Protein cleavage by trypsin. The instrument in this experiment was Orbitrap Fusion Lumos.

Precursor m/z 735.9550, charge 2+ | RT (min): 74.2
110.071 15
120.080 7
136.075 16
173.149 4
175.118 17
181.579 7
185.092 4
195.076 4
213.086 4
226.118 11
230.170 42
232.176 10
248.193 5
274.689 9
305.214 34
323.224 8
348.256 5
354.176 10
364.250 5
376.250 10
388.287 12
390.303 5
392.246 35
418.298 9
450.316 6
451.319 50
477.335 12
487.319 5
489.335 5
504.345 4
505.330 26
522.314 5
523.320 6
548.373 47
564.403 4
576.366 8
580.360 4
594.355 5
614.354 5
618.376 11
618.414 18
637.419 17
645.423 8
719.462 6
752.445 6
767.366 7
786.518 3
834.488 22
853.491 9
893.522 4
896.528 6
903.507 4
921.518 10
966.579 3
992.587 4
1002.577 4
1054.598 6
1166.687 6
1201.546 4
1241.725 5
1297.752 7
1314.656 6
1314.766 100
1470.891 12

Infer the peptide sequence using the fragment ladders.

Precursor record: m/z 735.9550 | charge 2+ | neutral mass 1469.895 Da.

The y series is read from the C-terminus and starts from water plus a proton (19.018):
y1 451.319: +432.301 = K(+304.21)
y3 637.419: +186.100 = possibly S + V (order not shown)
y4 752.445: +115.026 = D
y5 853.491: +101.046 = T
y6 966.579: +113.088 = L/I
Subtract the last y ion from the whole peptide (MH+): 504.32 = possibly L/I + S, or T + V, after taking off the terminal +304.21 (order not shown)

Starting from a proton (1.007), the b series reads from the N-terminus:
b1 392.246: +391.239 = S with the terminal +304.21
b2 505.330: +113.084 = L/I
b3 618.414: +113.084 = L/I
b4 719.462: +101.048 = T
b5 834.488: +115.026 = D
b6 921.518: +87.030 = S
MH+ less water exceeds the last b ion by 531.37, corresponding to possibly K(+304.21) + V (order not shown)

Joining the ladders at b 921.518 and y 451.319: 99.07 = V

The matching sequence is (tmtpro)-SIITDSVK(tmtpro), which has a calculated mass of 1469.895 Da. Telling L from I takes more than these masses.

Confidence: secure
Ions assigned: y1+ 451.319 | y3+ 637.419 | y4+ 752.445 | y5+ 853.491 | y6+ 966.579 | b1+ 392.246 | b2+ 505.330 | b3+ 618.414 | b4+ 719.462 | b5+ 834.488 | b6+ 921.518 | b2-H2O+ 487.319 | b6-H2O+ 903.507 | b7-H2O+ 1002.577 | a1+ 364.250 | a2+ 477.335 | a6+ 893.522 | p+ 1470.891 | cleaved tag 305.214